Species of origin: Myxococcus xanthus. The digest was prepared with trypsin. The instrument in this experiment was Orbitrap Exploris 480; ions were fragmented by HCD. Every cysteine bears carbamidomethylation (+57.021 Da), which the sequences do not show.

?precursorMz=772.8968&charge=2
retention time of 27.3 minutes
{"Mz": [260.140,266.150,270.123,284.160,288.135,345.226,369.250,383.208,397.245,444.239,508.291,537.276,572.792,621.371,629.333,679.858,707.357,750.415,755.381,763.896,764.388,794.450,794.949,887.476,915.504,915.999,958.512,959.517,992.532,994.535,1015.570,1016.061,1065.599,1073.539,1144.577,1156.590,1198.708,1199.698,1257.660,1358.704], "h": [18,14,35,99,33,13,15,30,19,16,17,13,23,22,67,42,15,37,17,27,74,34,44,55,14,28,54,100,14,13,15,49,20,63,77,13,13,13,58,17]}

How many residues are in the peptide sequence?
Number of residues: 13.

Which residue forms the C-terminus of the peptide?
R, that is, arginine.

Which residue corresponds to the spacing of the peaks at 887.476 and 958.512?
The observed gap, 71.036, agrees with the residue mass of alanine (A), 71.037.

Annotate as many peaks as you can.
345.226 is y3 | 508.291 is y4 | 621.371 is y5 | 750.415 is y6 | 887.476 is y7 | 444.239 is y7++ | 958.512 is y8 | 1073.539 is y9 | 537.276 is y9++ | 1144.577 is y10 | 572.792 is y10++ | 1257.660 is y11 | 629.333 is y11++ | 1358.704 is y12 | 679.858 is y12++ | 288.135 is b2 | 270.123 is b2-H2O | 383.208 is b3-H2O | 260.140 is a2 | 763.896 is precursor-H2O++ | 764.388 is precursor-NH3++

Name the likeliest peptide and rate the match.
- WTLADAHELYGIR, confident, 99%